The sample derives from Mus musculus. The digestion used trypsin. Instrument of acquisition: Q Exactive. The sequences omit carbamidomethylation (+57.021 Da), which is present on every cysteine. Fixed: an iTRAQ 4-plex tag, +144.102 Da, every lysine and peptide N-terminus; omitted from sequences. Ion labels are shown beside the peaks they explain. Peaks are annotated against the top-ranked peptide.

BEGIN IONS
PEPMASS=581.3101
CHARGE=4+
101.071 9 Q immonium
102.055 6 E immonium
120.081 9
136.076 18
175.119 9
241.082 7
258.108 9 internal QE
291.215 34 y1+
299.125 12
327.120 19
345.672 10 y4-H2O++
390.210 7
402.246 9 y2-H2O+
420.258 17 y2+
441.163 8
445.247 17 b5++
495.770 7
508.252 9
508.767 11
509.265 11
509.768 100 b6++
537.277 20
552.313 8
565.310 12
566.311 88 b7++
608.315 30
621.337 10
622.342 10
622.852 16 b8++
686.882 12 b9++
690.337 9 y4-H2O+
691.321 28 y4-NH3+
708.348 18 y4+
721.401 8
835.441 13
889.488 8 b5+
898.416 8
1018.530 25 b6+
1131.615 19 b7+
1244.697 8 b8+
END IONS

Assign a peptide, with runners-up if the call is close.
DKEVEELLQEIQCEK
Conf.: 0.99
Runners-up: none close